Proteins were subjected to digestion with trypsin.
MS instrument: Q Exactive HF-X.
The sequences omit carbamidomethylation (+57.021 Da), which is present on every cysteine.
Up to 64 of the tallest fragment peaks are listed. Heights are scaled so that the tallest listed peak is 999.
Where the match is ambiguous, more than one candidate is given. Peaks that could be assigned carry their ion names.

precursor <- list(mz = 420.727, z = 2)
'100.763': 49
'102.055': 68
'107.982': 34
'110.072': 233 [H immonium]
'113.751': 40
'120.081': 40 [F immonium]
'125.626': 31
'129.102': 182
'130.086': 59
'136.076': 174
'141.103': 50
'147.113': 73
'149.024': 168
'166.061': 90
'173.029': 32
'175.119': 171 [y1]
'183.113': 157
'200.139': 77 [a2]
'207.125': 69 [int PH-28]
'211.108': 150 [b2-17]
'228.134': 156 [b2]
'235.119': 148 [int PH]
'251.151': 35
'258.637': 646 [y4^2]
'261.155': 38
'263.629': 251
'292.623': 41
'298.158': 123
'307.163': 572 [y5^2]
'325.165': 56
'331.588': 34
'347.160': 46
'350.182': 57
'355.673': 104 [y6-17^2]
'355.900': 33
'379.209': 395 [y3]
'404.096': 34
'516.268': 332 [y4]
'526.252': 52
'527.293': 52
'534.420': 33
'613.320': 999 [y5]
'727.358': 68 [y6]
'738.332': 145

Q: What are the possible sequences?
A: INPHGFR
ID confidence: 98%
Runners-up: none close

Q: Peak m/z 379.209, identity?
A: m/z 379.209 is assigned as y3, that is, the last 3 residues (GFR), charge 1+.

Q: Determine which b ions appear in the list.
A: b2.

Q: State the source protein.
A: Small ribosomal subunit protein uS3 (rpsC, P9WH37, Mycobacterium tuberculosis), residues 5 to 11.